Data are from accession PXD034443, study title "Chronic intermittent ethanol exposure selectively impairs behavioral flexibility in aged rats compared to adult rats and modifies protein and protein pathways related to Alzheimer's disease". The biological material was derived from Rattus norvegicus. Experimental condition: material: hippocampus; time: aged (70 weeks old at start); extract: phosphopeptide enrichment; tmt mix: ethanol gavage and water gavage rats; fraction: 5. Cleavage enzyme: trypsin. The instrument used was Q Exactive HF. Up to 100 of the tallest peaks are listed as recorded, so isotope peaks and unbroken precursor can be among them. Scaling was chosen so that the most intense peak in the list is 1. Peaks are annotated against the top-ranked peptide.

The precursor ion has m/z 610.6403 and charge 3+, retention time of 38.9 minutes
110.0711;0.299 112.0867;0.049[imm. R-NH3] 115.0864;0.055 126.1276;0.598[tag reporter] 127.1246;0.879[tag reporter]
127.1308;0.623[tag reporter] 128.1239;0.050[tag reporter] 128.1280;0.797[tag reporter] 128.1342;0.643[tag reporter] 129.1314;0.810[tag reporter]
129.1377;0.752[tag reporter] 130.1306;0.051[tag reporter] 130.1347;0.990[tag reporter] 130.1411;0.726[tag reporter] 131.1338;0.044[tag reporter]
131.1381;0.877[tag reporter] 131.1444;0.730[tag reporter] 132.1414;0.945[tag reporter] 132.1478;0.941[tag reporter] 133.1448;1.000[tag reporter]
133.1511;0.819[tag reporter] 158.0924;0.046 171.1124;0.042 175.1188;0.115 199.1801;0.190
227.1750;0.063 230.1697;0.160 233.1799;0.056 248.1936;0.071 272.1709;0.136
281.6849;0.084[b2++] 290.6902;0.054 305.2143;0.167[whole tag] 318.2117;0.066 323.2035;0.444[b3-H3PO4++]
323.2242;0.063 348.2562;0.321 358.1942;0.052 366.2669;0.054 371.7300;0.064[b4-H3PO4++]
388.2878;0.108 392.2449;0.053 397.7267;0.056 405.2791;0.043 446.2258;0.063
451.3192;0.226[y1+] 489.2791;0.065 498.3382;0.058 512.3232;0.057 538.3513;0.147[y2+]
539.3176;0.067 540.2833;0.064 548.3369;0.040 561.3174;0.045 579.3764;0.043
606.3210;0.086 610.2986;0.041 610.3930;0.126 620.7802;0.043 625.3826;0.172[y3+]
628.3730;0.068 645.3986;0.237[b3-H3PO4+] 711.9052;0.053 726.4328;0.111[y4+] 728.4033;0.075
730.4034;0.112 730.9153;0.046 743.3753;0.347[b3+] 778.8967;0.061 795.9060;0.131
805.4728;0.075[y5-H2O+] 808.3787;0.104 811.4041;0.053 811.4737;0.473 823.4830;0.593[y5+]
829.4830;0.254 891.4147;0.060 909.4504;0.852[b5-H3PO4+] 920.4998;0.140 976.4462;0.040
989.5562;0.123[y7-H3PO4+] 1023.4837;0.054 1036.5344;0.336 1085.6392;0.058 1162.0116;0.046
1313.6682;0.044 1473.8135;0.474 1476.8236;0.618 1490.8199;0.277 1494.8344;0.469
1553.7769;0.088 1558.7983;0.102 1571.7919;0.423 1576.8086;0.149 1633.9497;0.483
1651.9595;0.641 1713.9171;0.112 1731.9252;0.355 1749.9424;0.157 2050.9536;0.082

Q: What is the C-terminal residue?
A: Lysine, written K.

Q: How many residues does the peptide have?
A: Number of residues: 10.

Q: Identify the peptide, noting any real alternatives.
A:
1. [TMTpro]-TRT[Phospho]PS[Phospho]PTSSK[TMTpro], high, 99%

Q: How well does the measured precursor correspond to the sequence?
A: m/z calculated: 610.6400. Resulting error: +0.5 ppm.